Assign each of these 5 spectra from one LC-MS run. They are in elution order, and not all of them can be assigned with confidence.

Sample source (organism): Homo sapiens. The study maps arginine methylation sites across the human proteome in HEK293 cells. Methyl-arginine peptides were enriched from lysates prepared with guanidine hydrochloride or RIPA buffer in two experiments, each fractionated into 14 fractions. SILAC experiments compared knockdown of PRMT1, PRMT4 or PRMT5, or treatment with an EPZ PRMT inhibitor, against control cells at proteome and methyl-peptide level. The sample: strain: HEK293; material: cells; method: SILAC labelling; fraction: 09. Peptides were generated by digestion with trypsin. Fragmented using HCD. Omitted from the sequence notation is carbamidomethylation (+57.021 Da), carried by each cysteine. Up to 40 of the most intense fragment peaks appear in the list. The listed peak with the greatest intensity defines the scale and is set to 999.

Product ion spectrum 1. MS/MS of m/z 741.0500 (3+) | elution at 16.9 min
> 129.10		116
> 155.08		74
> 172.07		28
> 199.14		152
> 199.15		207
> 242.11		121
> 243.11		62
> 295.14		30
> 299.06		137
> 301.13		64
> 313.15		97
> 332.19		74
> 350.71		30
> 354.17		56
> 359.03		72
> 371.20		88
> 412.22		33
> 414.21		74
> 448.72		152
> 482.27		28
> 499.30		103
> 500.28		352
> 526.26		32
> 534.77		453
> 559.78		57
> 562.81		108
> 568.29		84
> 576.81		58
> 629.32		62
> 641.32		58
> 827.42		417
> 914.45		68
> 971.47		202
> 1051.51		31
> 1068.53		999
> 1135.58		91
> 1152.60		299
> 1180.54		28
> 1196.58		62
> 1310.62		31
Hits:
1. KNQKPSQVNGAPGSPTEPAGQK isolated at M+1 (confidence 0.90)
Fragment assignments:
| m/z | ion |
|---|---|
| 129.10 | y1-H2O |
| 155.08 | int. PG |
| 172.07 | int. NG |
| 242.11 | int. PGS |
| 243.11 | int. NQ |
| 295.14 | int. PSQ-H2O |
| 313.15 | int. PSQ |
| 332.19 | y3 |
| 354.17 | b3-NH3 |
| 371.20 | b3 |
| 412.22 | int. PSQV |
| 414.21 | y8^2 |
| 448.72 | y9-H2O^2 |
| 482.27 | b4-NH3 |
| 499.30 | b4 |
| 500.28 | y5 |
| 534.77 | y11^2 |
| 568.29 | b11-NH3^2 |
| 576.81 | b11^2 |
| 629.32 | y6 |
| 827.42 | y8 |
| 914.45 | y9 |
| 971.47 | y10 |
| 1068.53 | y11 |
| 1135.58 | b11-NH3 |
| 1152.60 | b11 |
| 1196.58 | y13 |
| 1310.62 | y14 |

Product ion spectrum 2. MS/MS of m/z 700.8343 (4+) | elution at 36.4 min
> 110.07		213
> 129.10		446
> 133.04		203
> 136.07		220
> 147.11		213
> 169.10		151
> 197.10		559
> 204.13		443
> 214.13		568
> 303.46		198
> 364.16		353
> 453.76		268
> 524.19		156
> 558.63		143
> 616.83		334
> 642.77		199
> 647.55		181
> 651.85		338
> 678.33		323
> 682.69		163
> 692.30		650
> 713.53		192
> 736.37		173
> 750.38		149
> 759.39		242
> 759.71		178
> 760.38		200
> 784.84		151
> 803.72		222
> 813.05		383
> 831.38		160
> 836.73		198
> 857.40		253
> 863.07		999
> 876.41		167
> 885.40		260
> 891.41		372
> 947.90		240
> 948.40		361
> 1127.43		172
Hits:
1. GRPAVTAPRPGGDAVDRPFQCACCGK (confidence 0.90)
Fragment assignments:
| m/z | ion |
|---|---|
| 129.10 | y1-H2O |
| 133.04 | C(cam) immonium |
| 147.11 | y1 |
| 169.10 | int. PA |
| 197.10 | b2-NH3 |
| 204.13 | y2 |
| 214.13 | b2 |
| 364.16 | y3 |
| 453.76 | b9^2 |
| 524.19 | y4 |
| 558.63 | b17^3 |
| 616.83 | b13^2 |
| 647.55 | y24^4 |
| 682.69 | b20^3 |
| 750.38 | b16-H2O^2 |
| 759.39 | b16^2 |
| 759.71 | b22^3 |
| 784.84 | y13^2 |
| 813.05 | b23^3 |
| 863.07 | y24^3 |
| 885.40 | b25^3 |
| 947.90 | y17^2 |
| 948.40 | y17^2 iso1 |
| 1127.43 | y9 |

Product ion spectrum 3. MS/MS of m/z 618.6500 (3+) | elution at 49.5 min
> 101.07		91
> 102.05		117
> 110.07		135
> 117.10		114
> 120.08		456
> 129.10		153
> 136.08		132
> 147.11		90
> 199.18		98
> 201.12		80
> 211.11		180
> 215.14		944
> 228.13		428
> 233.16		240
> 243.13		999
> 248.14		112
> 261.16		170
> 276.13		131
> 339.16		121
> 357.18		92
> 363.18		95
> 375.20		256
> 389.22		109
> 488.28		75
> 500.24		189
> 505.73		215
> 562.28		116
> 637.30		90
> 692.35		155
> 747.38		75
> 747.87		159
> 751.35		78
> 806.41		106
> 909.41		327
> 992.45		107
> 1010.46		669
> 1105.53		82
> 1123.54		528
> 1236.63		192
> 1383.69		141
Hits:
1. LEVQ[+0.9840]FIITGTNHHSEK (confidence 0.95)
Fragment assignments:
| m/z | ion |
|---|---|
| 102.05 | E immonium |
| 110.07 | H immonium |
| 120.08 | F immonium |
| 129.10 | y1-H2O |
| 147.11 | y1 |
| 215.14 | a2 |
| 233.16 | int. FI-CO |
| 243.13 | b2 |
| 261.16 | int. FI |
| 363.18 | y3 |
| 500.24 | y4 |
| 505.73 | y9^2 |
| 562.28 | y10^2 |
| 637.30 | y5 |
| 692.35 | y12^2 |
| 747.87 | y13-H2O^2 |
| 751.35 | y6 |
| 909.41 | y8 |
| 992.45 | y9-H2O |
| 1010.46 | y9 |
| 1105.53 | y10-H2O |
| 1123.54 | y10 |
| 1236.63 | y11 |
| 1383.69 | y12 |

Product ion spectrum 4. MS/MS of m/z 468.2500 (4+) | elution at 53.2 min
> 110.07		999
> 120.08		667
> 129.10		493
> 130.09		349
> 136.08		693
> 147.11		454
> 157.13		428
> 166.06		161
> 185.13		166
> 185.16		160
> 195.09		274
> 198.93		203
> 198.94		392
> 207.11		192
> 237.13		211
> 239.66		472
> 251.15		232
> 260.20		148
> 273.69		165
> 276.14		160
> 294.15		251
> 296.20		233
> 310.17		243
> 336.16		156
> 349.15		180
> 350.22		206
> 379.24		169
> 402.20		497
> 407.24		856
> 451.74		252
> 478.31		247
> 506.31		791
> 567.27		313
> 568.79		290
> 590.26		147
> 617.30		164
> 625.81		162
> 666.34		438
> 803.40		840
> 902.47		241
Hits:
1. VIHGVIN[+0.9840]SFVHVEQYK (confidence 0.75)
2. VIHGVINSFVHVEQYK isolated at M+1 (confidence 0.25)
Fragment assignments, assuming the first:
| m/z | ion |
|---|---|
| 110.07 | H immonium |
| 120.08 | F immonium |
| 129.10 | y1-H2O |
| 130.09 | y1-NH3 |
| 136.08 | Y immonium |
| 147.11 | y1 |
| 185.16 | a2 |
| 195.09 | int. HG |
| 237.13 | int. VH |
| 251.15 | int. IH |
| 294.15 | int. HGV |
| 310.17 | y2 |
| 350.22 | b3 |
| 379.24 | a4 |
| 402.20 | y6^2 |
| 407.24 | b4 |
| 451.74 | y7^2 |
| 478.31 | a5 |
| 506.31 | b5 |
| 567.27 | y4 |
| 568.79 | y9^2 |
| 617.30 | y10-H2O^2 |
| 666.34 | y5 |
| 803.40 | y6 |
| 902.47 | y7 |

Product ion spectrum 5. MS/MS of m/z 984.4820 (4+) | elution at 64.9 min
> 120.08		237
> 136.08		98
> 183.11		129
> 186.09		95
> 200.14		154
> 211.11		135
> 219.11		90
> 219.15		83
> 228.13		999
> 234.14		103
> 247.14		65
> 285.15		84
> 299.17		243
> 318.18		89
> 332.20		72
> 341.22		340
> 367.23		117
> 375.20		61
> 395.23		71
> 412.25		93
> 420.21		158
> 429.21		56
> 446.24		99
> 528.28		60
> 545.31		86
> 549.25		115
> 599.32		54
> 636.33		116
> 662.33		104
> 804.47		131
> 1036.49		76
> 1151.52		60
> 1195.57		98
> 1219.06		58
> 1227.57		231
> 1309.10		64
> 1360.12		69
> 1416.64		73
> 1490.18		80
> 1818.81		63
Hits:
1. LNLAFVANLFNTYPCLHKPNNNDIDM[+15.9949]NLLEGESK (confidence 0.90)
Fragment assignments:
| m/z | ion |
|---|---|
| 120.08 | F immonium |
| 136.08 | Y immonium |
| 186.09 | int. AN |
| 200.14 | a2 |
| 211.11 | b2-NH3 |
| 219.11 | int. AF |
| 219.15 | int. FV-CO |
| 228.13 | b2 |
| 234.14 | y2 |
| 247.14 | int. FV |
| 285.15 | int. VAN |
| 299.17 | int. NLA |
| 318.18 | int. AFV |
| 332.20 | int. LAF |
| 341.22 | b3 |
| 375.20 | int. NLF |
| 395.23 | b4-NH3 |
| 412.25 | b4 |
| 420.21 | y4 |
| 446.24 | int. NLAF |
| 549.25 | y5 |
| 636.33 | int. PCLHK |
| 662.33 | y6 |
| 1036.49 | y9 |
| 1151.52 | y10 |
| 1195.57 | y21-CH4SO^2 |
| 1219.06 | y21-NH3^2 |
| 1227.57 | y21^2 |
| 1309.10 | y22^2 |
| 1416.64 | y24^2 |
| 1490.18 | y25^2 |
| 1818.81 | y16 |